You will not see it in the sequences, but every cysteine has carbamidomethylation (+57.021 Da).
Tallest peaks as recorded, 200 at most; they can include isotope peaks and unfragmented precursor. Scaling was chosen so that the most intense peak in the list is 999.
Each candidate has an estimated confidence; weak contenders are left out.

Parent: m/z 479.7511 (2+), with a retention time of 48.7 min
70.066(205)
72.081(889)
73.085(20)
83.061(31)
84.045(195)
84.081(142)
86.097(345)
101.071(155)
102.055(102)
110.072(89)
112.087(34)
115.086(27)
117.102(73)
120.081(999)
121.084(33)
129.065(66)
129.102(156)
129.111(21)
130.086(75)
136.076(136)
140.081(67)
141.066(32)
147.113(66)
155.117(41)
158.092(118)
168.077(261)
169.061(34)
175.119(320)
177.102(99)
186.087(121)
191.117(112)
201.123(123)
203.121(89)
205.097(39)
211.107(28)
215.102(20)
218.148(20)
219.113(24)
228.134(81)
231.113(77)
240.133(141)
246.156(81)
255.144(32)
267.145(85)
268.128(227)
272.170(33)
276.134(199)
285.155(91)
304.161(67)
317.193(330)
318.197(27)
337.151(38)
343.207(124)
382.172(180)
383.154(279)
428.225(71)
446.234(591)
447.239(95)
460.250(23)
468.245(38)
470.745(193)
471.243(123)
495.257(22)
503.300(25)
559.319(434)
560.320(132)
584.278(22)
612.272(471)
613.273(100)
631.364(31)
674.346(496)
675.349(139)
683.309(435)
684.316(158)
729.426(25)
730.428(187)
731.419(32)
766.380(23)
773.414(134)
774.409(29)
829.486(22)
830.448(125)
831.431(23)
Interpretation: QGVDIEAAR
Estimated probability: 99%
Chemical formula: C39H67N13O15
Bond coverage: 7 of 8
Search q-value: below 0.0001
Protein match: Protein phosphatase 1 regulatory subunit 12A (Ppp1r12a, Q9DBR7)
Residues: 162-170
Measured neutral mass: 957.488 Da
Identified fragments:
175.119,y1
246.156,y2
317.193,y3
446.234,y4
559.319,y5
674.346,y6
773.414,y7
186.087,b2
285.155,b3
428.225,y4-H2O
168.077,b2-H2O
169.061,b2-NH3
267.145,b3-H2O
268.128,b3-NH3
382.172,b4-H2O
383.154,b4-NH3
495.257,b5-H2O
101.071,a1
158.092,a2
470.745,p-H2O++
215.102,internal-VD
72.081,imm(V)
84.045,imm(E-H2O)
86.097,imm(L/I)
102.055,imm(E)
112.087,imm(R-NH3)
73.085,imm(V) isotope
318.197,y3 isotope
447.239,y4 isotope
471.243,p-H2O++ isotope
560.320,y5 isotope
675.349,y6 isotope

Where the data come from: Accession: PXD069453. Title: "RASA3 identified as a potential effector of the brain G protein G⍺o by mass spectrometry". Origin (species): Mus musculus. Conditions of this sample: material: whole brain lysate immunoprecipitate; treatment: anti-Gαo IP, GTPγS; dose: 100 µM nucleotide; extract: gel plug in-gel tryptic digest. Protease used: trypsin. The instrument was Q Exactive Plus.